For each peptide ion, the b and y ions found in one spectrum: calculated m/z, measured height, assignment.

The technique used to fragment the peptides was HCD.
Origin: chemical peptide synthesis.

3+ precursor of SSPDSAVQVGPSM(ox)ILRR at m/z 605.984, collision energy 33
175.071 20 b2
175.119 20 y1
331.220 1 y2
352.715 1 y5++
444.758 2 y7++
473.269 24 y8++
522.803 15 y9++
586.832 42 y10++
636.366 44 y11++
671.885 25 y12++
715.401 100 y13++
772.914 95 y14++
821.441 63 y15++
945.530 9 y8

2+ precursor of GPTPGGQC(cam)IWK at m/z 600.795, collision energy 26
147.113 4 y1
155.081 16 b2
256.129 32 b3
333.192 6 y2
353.182 1 b4
410.203 1 b5
446.276 1 y3
473.234 100 y8++
523.758 8 y9++
572.284 1 y10++
595.283 1 b7
606.307 2 y4
734.365 1 y5
755.314 1 b8
791.387 5 y6
848.408 11 y7
868.398 2 b9
945.461 80 y8
1046.509 11 y9
1054.477 1 b10

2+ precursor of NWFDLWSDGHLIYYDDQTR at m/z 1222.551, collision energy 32
175.119 19 y1
301.130 61 b2
404.225 48 y3
519.252 60 y4
563.225 41 b4
634.279 20 y5
676.309 25 b5
797.342 34 y6
960.406 100 y7
1073.490 62 y8
1186.574 42 y9
1323.633 32 y10
1371.612 14 b11
1380.654 62 y11
1495.681 20 y12
1582.713 47 y13

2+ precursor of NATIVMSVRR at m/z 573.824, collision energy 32
175.119 100 y1
186.087 59 b2
287.135 43 b3
324.684 6 y5++
331.220 3 y2
374.218 13 y6++
400.219 17 b4
430.288 5 y3
430.760 18 y7++
481.284 66 y8++
499.287 14 b5
516.803 28 y9++
517.320 36 y4
648.361 43 y5
747.429 69 y6
860.513 25 y7
961.561 26 y8
972.530 49 b9

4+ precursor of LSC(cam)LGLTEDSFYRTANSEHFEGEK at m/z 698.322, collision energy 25
147.113 4 y1
201.123 20 b2
333.177 3 y3
361.154 25 b3
373.677 4 y6++
474.238 9 b4
531.260 7 b5
601.276 7 y15+++
609.288 4 y5
639.618 3 y16+++
644.344 6 b6
682.633 12 y17+++
716.315 54 y18+++
754.010 13 y19+++
773.017 100 y20+++
810.712 40 y21+++
857.895 6 y14++
857.909 6 b15++
864.055 29 y22+++
893.066 18 y23+++
901.411 11 y15++
958.924 13 y16++
1023.445 12 y17++
1073.969 23 y18++
1159.022 14 y20++

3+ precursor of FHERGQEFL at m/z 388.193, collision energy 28
132.102 33 y1
279.170 2 y2
285.135 23 b2
314.154 2 b5++
378.183 40 b6++
414.177 3 b3
442.704 100 b7++
516.238 15 b8++
570.278 2 b4
755.358 14 b6
884.401 38 b7